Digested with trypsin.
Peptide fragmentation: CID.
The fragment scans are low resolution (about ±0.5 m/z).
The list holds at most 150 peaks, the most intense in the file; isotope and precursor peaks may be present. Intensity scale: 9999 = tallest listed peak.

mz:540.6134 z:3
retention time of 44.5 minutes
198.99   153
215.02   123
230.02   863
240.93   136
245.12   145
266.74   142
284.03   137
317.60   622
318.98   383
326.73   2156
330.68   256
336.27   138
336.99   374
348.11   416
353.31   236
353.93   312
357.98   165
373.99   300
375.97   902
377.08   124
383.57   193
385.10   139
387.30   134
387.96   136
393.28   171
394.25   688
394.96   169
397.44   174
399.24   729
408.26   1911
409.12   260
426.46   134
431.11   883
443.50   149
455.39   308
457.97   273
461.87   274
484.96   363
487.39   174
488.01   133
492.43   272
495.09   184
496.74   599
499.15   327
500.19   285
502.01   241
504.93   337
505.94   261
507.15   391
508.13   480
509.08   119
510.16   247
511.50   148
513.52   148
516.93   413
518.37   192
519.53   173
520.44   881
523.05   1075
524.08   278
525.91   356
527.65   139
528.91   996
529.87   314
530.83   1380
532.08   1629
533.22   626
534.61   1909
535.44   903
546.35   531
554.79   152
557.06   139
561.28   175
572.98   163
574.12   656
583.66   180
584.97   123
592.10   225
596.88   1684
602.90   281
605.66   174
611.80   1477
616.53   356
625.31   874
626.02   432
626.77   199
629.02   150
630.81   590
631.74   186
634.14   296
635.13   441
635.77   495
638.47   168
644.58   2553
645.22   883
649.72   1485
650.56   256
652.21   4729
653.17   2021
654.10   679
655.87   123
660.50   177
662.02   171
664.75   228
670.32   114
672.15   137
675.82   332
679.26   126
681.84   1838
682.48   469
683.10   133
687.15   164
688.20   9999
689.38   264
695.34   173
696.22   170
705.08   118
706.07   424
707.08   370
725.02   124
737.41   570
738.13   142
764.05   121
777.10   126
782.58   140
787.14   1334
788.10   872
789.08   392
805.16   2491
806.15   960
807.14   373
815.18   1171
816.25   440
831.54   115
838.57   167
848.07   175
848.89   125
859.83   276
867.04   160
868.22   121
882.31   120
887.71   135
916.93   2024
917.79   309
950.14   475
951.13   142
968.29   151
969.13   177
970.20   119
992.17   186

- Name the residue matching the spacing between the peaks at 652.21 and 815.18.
  Gap 162.97: tyrosine (Y), residue mass 163.06.

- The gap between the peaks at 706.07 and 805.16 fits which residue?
  Gap: 99.09 | Match: valine (V) | Residue mass: 99.07

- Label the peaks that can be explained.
  688.20 b6-H2O, 652.21 y6, 805.16 b7, 326.73 y6++, 653.17 y6 iso1, 408.26 y7++, 681.84 y12++, 787.14 b7-H2O, 815.18 y7, 806.15 b7 iso1, 625.31 y11++, 788.10 b7-H2O iso1, 230.02 a2, 508.13 y9++, 816.25 y7 iso1, 706.07 b6, 689.38 b6-H2O iso1

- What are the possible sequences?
  C[Carbamidomethyl]PLYATVYPTGIHK (0.99)

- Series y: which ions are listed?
  y6, y7, y9, y11 and y12.